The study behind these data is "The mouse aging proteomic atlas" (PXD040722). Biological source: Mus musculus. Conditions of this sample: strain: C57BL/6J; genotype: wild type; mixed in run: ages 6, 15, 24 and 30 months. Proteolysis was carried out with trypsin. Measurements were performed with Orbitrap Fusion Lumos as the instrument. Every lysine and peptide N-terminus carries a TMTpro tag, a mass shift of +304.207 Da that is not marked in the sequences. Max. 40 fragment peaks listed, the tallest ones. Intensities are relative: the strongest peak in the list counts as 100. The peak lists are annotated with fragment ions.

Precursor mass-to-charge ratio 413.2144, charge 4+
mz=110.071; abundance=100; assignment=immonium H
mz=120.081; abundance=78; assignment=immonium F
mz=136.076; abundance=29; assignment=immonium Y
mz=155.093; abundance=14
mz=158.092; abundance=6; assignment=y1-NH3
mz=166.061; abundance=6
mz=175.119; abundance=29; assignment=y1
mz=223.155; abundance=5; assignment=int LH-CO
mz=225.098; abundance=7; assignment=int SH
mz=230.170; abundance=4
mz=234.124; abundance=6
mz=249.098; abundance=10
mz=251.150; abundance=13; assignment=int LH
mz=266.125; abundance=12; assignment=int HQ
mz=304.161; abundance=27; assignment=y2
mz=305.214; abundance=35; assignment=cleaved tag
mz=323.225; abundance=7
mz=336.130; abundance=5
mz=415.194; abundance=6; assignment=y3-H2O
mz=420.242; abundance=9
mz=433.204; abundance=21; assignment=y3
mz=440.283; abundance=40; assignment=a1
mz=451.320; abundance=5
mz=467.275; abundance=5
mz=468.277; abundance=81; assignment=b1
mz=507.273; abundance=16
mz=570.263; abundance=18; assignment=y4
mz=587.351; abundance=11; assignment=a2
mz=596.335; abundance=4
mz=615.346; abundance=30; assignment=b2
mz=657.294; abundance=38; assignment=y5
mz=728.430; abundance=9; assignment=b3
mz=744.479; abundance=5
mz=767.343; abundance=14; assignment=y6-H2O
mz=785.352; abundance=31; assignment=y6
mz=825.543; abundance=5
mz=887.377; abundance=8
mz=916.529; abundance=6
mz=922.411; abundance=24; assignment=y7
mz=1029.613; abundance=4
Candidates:
#1 YFLHQSHEER | very strong, 99%
Mods: only the fixed ones
Precursor mass error: +0.2 ppm
Matched intensity: 84%
Cleavages seen: 9 of 9
Taxon: Mus musculus
Order not shown by the fragments: none